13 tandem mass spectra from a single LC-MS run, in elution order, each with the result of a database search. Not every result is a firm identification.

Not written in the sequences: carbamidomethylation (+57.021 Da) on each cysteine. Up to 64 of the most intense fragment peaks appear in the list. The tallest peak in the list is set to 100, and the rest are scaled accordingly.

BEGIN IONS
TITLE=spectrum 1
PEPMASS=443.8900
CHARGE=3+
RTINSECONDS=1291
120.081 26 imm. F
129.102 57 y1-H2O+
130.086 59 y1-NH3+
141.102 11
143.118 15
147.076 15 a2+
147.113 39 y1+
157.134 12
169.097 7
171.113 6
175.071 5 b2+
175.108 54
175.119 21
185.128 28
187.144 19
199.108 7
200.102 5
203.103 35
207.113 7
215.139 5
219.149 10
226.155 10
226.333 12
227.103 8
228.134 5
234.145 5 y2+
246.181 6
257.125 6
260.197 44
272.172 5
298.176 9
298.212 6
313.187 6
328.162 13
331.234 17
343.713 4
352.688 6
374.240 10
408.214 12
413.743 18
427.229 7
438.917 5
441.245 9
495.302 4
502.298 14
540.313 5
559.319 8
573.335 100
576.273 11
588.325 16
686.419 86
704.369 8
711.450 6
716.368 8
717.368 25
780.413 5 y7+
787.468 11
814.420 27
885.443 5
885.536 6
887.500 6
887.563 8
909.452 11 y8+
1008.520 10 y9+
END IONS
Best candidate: SSFVEDKTTTSK
Confidence: confident, 99%
Intensity explained: 22%; Backbone bonds with an ion: 6 of 11
Probably co-isolated: TTIAQQVK [z=2] - b2+ 203.10, y2+ 246.18, y3+ 374.24, y4+ 502.30, y5+ 573.34, y6+ 686.42, y7+ 787.47

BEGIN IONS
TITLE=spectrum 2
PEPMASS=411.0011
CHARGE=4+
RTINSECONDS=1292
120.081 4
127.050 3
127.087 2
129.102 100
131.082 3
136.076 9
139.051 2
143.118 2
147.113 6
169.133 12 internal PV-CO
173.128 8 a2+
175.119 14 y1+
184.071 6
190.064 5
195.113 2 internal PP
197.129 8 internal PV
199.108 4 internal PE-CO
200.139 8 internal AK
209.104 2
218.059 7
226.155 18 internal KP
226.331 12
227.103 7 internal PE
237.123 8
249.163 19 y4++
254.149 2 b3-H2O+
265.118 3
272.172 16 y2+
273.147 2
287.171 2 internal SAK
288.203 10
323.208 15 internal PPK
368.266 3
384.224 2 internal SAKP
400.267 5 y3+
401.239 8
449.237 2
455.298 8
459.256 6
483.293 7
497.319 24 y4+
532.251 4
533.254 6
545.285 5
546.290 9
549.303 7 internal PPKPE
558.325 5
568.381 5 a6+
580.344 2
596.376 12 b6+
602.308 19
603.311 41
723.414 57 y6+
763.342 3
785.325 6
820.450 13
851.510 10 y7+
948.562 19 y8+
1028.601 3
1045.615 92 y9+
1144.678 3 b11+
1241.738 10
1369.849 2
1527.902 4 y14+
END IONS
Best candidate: LSAKPVPPKPEPKPR
Confidence: confident, 99%
Intensity explained: 52%; Backbone bonds with an ion: 9 of 14; Protein: High mobility group nucleosome-binding domain-containing protein 3 (Hmgn3, Q66H40)

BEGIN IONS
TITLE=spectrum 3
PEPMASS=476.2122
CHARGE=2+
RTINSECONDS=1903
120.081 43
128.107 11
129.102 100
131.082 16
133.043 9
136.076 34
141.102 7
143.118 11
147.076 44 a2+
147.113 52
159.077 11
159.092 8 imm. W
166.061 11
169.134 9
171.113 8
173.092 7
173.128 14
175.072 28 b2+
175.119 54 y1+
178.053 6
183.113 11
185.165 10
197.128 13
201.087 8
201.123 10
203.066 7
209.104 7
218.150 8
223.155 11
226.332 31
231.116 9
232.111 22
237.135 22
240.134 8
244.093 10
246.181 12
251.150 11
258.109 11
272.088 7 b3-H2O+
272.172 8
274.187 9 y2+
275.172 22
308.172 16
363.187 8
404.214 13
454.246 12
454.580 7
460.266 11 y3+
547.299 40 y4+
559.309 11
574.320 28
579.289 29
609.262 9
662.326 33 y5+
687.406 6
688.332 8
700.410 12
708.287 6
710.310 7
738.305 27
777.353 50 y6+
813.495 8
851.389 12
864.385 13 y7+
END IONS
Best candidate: SSDDSWVR
Confidence: confident, 99%
Intensity explained: 27%; Backbone bonds with an ion: 7 of 7; Protein: Rab11 family-interacting protein 5 (Rab11fip5, A0A0G2K1W1)

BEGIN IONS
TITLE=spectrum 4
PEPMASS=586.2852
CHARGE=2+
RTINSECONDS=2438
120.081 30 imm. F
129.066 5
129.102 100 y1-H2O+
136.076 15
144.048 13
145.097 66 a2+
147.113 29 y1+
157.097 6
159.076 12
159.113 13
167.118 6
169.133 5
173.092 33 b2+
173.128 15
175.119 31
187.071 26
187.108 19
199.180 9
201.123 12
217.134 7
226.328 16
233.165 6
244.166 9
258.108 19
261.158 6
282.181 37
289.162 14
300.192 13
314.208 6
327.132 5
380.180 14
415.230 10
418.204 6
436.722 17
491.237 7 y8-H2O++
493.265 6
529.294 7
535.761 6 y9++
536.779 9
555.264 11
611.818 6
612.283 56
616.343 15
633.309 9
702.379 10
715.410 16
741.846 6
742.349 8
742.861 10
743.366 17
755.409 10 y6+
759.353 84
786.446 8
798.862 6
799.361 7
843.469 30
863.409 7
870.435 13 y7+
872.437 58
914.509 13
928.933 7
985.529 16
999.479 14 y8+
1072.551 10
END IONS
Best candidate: TAEDAKDFFK
Confidence: confident, 99%
Intensity explained: 28%; Backbone bonds with an ion: 5 of 9
Probably co-isolated: VSILFGHENR [z=2] - y1+ 175.12, b2+ 187.11, y2+ 289.16, b3+ 300.19, y3+ 418.20, y4+ 555.26, y5+ 612.28, y6+ 759.35, y7+ 872.44, y9+ 1072.55

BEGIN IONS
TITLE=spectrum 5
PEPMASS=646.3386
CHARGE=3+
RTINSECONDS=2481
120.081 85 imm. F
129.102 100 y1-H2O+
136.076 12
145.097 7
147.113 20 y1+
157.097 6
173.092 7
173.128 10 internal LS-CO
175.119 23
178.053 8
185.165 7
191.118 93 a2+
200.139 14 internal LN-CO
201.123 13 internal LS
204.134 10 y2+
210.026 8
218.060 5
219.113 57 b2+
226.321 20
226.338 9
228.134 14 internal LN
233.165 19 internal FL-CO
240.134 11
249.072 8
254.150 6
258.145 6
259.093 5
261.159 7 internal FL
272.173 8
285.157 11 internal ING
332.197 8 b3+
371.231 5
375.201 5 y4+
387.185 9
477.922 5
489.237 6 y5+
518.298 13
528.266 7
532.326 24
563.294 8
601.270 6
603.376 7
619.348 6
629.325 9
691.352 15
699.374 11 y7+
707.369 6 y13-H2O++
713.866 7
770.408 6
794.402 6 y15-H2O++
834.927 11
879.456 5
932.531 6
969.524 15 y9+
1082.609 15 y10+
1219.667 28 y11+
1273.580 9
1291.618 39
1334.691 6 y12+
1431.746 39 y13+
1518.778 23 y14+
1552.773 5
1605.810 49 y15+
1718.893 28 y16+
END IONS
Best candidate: AFLSSPDHLNRPINGNGK
Confidence: confident, 99%
Intensity explained: 66%; Backbone bonds with an ion: 13 of 17

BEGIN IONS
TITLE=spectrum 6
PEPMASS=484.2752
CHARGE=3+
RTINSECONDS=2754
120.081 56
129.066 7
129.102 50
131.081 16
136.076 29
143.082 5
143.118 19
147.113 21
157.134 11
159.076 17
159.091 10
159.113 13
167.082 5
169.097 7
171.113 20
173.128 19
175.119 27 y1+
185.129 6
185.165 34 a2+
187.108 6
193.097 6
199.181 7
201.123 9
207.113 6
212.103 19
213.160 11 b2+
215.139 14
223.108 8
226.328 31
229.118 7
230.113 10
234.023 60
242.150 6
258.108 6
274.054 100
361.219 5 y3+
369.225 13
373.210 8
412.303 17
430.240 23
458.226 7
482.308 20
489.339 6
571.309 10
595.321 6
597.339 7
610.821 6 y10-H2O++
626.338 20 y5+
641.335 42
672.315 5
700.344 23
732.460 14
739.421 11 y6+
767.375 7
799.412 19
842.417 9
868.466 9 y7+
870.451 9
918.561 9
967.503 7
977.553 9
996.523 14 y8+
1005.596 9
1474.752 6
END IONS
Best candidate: LVEIQELHQSVR
Confidence: fairly confident, 90%
Intensity explained: 13%; Backbone bonds with an ion: 7 of 11; Protein: Coiled-coil domain-containing protein 22 (Ccdc22, P86182)
Probably co-isolated: ASAAFSSVGSVITKK [z=3] - y1+ 147.11, b2+ 159.08, b3+ 230.11, y4+ 489.34, y7+ 732.46, y9+ 918.56, y10+ 1005.60

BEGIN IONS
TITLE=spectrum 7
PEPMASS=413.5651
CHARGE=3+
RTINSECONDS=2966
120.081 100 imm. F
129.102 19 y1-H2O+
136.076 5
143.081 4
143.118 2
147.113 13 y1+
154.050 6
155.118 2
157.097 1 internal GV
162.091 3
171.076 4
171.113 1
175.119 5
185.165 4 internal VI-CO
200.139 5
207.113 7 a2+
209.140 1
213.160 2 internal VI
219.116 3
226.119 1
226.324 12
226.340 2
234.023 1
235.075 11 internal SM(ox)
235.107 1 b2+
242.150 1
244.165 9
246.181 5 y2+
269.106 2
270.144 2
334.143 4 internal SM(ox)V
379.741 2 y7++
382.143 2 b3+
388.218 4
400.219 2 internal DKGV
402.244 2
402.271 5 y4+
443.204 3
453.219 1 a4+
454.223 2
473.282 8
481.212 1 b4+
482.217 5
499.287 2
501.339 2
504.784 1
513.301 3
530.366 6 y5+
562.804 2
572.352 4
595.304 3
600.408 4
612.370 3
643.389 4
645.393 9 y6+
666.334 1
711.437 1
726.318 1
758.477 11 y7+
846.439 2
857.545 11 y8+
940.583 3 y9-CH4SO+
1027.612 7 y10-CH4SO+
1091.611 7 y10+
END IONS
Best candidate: FSM(ox)VIDKGVVK
Confidence: confident, 99%
Intensity explained: 64%; Backbone bonds with an ion: 9 of 10; Protein: Peroxiredoxin-5, mitochondrial (Prdx5, Q9R063)

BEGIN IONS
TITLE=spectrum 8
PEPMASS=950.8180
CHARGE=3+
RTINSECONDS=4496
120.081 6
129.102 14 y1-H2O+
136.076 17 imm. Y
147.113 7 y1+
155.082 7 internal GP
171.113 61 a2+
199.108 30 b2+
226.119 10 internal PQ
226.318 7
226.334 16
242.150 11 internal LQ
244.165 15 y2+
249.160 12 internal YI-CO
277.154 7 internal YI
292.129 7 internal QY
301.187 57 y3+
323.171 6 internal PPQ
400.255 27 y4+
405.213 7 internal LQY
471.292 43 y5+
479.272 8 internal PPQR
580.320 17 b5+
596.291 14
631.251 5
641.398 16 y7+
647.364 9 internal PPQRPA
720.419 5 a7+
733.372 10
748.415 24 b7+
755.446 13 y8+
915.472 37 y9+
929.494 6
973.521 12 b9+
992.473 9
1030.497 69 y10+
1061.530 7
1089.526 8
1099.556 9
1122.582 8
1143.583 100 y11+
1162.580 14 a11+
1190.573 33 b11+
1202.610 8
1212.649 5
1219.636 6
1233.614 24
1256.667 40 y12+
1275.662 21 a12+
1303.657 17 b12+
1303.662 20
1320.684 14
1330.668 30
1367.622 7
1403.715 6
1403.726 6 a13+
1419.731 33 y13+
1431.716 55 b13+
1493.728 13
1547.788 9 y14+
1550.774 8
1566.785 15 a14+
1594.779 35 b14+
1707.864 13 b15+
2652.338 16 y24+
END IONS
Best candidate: TPPQRPAPQGCLQYILDCNGIAVGPK
Confidence: confident, 99%
Intensity explained: 79%; Backbone bonds with an ion: 18 of 25; Protein: Synapsin-2 (Syn2, A6IKY0)

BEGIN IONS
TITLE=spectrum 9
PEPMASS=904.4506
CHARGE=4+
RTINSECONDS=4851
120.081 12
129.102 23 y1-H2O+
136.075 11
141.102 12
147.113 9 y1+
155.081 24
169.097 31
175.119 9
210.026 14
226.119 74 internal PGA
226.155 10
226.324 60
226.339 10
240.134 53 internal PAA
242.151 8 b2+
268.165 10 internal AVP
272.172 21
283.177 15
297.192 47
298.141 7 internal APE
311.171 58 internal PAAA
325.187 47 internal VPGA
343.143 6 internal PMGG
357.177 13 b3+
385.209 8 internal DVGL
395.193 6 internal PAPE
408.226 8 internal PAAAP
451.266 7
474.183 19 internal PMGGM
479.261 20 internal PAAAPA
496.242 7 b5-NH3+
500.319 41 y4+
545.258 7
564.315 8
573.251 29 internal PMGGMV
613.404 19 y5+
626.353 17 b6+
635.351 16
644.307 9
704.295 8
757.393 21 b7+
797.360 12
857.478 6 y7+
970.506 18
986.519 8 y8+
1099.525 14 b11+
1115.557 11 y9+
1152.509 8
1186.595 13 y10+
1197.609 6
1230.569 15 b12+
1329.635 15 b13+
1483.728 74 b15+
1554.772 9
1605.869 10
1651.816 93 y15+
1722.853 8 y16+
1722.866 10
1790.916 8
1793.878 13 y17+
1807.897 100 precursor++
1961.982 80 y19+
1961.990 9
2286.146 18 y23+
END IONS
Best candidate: IQDVGLMPMGGMVPGAVPAAAPAPEAAEEEDLPKQK
Confidence: confident, 99%
Intensity explained: 70%; Backbone bonds with an ion: 19 of 35; Protein: Large ribosomal subunit protein bL12m (Mrpl12, D3ZXF9)

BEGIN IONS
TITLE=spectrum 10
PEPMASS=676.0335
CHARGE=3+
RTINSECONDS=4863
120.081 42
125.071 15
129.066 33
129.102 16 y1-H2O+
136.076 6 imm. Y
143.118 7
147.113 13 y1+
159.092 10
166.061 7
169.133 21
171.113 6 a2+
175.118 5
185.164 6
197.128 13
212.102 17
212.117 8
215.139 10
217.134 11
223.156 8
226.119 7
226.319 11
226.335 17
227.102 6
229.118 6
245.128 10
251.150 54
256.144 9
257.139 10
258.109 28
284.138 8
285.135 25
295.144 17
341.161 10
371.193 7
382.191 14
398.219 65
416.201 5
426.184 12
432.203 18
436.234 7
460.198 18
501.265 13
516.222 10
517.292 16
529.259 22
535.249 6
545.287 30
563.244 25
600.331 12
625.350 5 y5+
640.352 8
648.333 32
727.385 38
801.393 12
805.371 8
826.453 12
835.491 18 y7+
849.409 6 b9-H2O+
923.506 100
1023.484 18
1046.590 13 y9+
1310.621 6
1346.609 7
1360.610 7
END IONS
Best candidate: TPAPSPQTSIPNPITYLTK
Confidence: tentative, 60%
Probably co-isolated: GAEIVADTFRDFAVSTVPVSGASHLR [z=4] - b2+ 129.07, y1+ 175.12, b3+ 258.11, b4+ 371.19, y6+ 640.35, y7+ 727.39, y8+ 826.45, y9+ 923.51

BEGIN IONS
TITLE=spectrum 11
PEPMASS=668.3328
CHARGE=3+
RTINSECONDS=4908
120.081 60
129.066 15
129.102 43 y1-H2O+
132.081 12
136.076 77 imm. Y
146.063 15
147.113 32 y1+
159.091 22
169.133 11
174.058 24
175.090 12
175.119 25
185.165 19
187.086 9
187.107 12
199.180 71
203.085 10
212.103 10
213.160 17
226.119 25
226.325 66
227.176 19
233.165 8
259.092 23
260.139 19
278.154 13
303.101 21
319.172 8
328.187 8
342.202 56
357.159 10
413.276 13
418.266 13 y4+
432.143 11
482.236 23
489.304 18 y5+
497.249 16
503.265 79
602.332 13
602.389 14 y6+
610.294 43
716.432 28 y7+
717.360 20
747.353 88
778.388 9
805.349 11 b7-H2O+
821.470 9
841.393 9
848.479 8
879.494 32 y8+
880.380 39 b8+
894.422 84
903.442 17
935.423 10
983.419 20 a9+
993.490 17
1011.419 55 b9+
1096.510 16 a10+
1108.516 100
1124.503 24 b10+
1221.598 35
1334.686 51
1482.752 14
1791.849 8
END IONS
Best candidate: YTERDASGMLYNLASAIK
Confidence: fairly confident, 90%
Intensity explained: 25%; Backbone bonds with an ion: 8 of 17

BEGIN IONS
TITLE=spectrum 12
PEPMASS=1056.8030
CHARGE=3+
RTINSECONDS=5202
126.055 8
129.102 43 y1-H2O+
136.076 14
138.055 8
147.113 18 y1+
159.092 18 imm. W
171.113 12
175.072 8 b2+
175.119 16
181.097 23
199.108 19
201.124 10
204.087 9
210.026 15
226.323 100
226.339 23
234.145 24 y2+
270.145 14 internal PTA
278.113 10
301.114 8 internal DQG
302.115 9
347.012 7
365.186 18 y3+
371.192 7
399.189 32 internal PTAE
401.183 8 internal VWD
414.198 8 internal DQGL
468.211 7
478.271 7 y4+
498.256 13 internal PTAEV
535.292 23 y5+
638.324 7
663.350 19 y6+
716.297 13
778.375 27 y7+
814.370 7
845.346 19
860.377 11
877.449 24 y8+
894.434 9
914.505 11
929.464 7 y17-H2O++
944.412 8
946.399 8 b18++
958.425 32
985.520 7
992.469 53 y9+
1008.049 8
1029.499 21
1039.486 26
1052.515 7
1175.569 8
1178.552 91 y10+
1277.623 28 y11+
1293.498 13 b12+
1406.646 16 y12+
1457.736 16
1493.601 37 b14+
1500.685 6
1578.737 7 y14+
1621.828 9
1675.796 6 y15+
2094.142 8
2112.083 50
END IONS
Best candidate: SSGDGTEWDKDDLSPTAEVWDVDQGLMSK
Confidence: confident, 99%
Intensity explained: 50%; Backbone bonds with an ion: 16 of 28; Protein: Striatin-3 (Strn3, P58405)

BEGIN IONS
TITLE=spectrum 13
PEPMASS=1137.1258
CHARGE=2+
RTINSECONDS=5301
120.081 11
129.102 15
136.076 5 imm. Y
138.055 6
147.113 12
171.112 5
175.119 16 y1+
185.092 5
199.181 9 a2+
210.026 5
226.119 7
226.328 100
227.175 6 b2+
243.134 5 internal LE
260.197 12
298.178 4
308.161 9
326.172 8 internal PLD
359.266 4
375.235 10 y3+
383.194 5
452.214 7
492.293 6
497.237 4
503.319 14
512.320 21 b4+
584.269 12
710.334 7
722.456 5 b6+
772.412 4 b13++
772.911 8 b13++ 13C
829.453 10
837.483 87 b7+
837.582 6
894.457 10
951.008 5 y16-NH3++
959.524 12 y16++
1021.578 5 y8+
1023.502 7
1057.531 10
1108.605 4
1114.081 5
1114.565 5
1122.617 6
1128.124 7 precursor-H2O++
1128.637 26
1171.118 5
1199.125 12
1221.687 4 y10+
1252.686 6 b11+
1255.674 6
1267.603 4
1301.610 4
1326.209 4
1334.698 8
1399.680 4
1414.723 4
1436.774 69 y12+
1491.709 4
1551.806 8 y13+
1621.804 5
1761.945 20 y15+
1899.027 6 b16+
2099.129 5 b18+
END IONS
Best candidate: LLERPLDSQSIYQLIEISR
Confidence: confident, 99%
Intensity explained: 45%; Backbone bonds with an ion: 10 of 18; Protein: Secretogranin-2 (Scg2, P10362)

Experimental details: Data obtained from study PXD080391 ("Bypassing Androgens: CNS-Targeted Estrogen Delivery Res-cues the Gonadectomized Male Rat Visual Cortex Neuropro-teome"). This one is from Rattus norvegicus. Experimental condition: strain: Brown Norway; material: visual cortex. Proteins were subjected to digestion with trypsin. The instrument was Orbitrap Exploris 480.